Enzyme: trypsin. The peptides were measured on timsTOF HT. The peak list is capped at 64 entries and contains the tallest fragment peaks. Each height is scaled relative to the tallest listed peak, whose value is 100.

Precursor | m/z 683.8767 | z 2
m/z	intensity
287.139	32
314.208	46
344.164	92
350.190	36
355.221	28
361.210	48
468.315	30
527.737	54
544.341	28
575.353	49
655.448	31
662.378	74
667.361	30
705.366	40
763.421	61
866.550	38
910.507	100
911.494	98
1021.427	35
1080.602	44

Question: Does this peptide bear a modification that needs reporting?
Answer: Affirmative: acetylation on the N-terminus.

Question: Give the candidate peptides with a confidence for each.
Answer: [Acetyl]-MLGIFTSLLSSR (0.99)

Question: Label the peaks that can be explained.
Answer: 287.139 b2; 314.208 internal SLL; 344.164 b3; 575.353 y5; 662.378 y6; 705.366 b6; 763.421 y7; 910.507 y8; 1080.602 y10

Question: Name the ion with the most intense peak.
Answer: m/z 910.507 is y8: the last 8 residues (FTSLLSSR), charge 1+.

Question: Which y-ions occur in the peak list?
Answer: y5, y6, y7, y8 and y10.